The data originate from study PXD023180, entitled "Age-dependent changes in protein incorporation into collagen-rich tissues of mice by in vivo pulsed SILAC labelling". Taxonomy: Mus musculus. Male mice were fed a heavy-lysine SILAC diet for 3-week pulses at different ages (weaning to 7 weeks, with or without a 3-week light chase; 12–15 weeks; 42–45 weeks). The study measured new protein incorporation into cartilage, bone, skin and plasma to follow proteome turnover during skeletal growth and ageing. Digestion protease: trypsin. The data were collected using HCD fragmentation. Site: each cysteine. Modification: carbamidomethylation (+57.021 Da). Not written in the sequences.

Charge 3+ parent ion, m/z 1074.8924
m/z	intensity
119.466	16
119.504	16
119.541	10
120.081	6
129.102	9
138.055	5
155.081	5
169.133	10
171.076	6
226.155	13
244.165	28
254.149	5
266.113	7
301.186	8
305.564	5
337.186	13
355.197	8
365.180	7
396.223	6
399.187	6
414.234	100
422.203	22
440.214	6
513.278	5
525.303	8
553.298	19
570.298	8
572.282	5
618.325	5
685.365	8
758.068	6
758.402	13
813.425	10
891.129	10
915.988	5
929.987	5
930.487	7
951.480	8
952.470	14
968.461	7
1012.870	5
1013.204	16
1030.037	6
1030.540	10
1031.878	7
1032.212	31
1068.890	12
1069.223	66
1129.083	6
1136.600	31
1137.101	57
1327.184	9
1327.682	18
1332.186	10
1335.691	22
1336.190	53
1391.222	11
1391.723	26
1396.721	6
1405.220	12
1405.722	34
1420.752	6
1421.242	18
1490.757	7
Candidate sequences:
* EGPVGLP(ox)GIDGRPGPIGPAGPRGEAGNIGFP(ox)GPK: unlikely, 35%
Observed mass: 3221.655 Da
Fragment assignments: 244.165 -> y2, 301.186 -> y3, 414.234 -> y4, 618.325 -> y6, 1030.037 -> y22^2, 1136.600 -> y24^2, 1335.691 -> y28^2, 1420.752 -> y30^2, 1012.870 -> y32^3, 1031.878 -> y33^3, 440.214 -> b5, 553.298 -> b6, 951.480 -> b10, 1405.220 -> b30^2, 129.102 -> y1-18, 226.155 -> y2-18, 396.223 -> y4-18, 1327.184 -> y28-17^2, 266.113 -> b3-18, 365.180 -> b4-18, 422.203 -> b5-18, 1396.721 -> b30-17^2, 525.303 -> a6, 1068.890 -> p-18^3, 1069.223 -> p-17^3, 155.081 -> internal GP, 171.076 -> internal P(ox)G, 254.149 -> internal GPV, 399.187 -> internal P(ox)GID, 120.081 -> Imm-F, 1013.204 -> y32^3 isotope, 1030.540 -> y22^2 isotope, 1137.101 -> y24^2 isotope, 1327.682 -> y28-17^2 isotope, 1336.190 -> y28^2 isotope, 1405.722 -> b30^2 isotope, 1421.242 -> y30^2 isotope